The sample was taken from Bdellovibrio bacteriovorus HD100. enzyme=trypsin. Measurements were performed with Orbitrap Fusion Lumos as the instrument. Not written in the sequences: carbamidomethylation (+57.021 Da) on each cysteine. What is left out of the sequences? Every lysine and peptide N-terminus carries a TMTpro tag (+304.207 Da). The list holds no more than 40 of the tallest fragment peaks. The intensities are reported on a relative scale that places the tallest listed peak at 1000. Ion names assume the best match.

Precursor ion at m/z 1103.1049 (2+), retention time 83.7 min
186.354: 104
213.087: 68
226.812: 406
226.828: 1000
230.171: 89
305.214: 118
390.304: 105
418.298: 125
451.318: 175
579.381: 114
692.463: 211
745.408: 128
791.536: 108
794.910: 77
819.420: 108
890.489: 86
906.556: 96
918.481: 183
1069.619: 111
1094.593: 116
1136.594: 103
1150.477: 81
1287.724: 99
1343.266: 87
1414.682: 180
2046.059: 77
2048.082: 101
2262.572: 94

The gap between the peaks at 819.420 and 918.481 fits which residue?
Observed 99.061, residue mass 99.068, matched to valine (V).

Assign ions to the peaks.
451.318 (y1) | 579.381 (y2) | 692.463 (y3) | 791.536 (y4) | 906.556 (y5) | 1069.619 (y6) | 1287.724 (y8) | 418.298 (b1) | 819.420 (b5) | 918.481 (b6) | 1136.594 (b8) | 1414.682 (b10) | 390.304 (a1) | 890.489 (a6) | 1094.593 (p-NH3 2+) | 305.214 (tag ion)

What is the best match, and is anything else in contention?
IDDNGVFAYDVLQK
Estimated confidence: 99%
Alternatives: none